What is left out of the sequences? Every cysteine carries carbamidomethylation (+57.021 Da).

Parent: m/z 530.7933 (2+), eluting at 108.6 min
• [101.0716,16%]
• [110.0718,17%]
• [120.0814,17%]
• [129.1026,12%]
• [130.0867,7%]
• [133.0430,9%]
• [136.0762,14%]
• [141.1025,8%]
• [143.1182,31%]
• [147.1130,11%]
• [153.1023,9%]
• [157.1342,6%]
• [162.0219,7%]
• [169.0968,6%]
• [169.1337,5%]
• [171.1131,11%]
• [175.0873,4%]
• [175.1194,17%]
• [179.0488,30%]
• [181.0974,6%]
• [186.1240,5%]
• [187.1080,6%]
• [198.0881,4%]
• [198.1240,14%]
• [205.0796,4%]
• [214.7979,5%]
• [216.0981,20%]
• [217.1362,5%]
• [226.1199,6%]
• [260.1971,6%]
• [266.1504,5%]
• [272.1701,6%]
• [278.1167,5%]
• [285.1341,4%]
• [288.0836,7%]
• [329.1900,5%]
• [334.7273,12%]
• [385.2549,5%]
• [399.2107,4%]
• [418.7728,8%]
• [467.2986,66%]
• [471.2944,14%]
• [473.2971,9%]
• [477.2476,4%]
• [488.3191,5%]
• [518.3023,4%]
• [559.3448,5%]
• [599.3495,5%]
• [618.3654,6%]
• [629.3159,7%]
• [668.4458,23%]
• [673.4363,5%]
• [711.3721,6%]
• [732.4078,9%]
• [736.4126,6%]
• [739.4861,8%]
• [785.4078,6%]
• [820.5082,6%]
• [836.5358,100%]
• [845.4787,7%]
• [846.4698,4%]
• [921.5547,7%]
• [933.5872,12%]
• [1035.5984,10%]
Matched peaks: 147.1130 = y1 +K, 260.1971 = y2 +L, 471.2944 = y4 +PN, 618.3654 = y5 +F, 732.4078 = y6 +N, 845.4787 = y7 +I, 216.0981 = b2 +TN, 129.1026 = y1-H2O, 130.0867 = y1-NH3, 198.0881 = b2-H2O, 120.0814 = imm F
Interpretation: TNINFPNLK
Posterior probability: 90%
Next best: nothing close
Error: +0.7 ppm
Matched intensity: 16%
Bond coverage: 6 of 8
Neutral mass: 1059.572 Da
Cleavage: one end was not made by the enzyme
Order not fixed by the main ion series: T1-N2, P6-N7

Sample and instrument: Recorded for this sample: organism: Gallus gallus; fraction: high-pH fraction 7. Digest: trypsin. Instrument: Q Exactive, HCD.